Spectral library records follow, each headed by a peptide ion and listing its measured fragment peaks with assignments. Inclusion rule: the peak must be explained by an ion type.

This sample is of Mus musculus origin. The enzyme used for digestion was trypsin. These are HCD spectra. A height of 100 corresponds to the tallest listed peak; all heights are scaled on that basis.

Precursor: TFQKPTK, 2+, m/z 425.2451
147.113, 13 "y1";
181.097, 3 "internal PT-18";
199.108, 6 "internal PT";
221.128, 100 "a2";
226.155, 3 "internal KP";
230.149, 1 "y2-18";
231.112, 1 "b2-18";
248.160, 5 "y2";
249.123, 14 "b2";
257.161, 3 "internal QK";
276.134, 5 "internal FQ";
292.181, 2 "y5-18^2";
292.673, 4 "y5-17^2";
301.187, 2 "y5^2";
327.203, 9 "y3-18";
345.213, 46 "y3";
365.716, 1 "y6-18^2";
374.721, 23 "y6^2";
377.180, 3 "b3";
416.243, 5 "p-18^2";
416.735, 2 "p-17^2";
455.297, 4 "y4-18";
473.308, 18 "y4";
583.357, 14 "y5-18";
584.340, 23 "y5-17";
601.367, 41 "y5";
703.381, 2 "b6";
748.435, 13 "y6"
Confidence: 99%

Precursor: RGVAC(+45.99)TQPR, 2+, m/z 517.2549
72.081, 10 "immonium V";
84.045, 12 "immonium Q-17";
101.071, 11 "immonium Q";
112.087, 14 "immonium R-17";
157.108, 13 "y1-18";
158.092, 5 "y1-17";
175.119, 31 "y1";
197.103, 4 "b2-17";
255.145, 43 "y2-17";
272.171, 12 "y2";
501.278, 4 "y4";
508.247, 15 "p-18^2";
508.742, 100 "p-17^2";
533.233, 8 "b5";
634.280, 4 "b6";
650.278, 3 "y5";
721.310, 10 "y6";
734.341, 10 "a7";
762.338, 29 "b7";
820.381, 4 "y7";
877.400, 23 "y8"
Confidence: 99%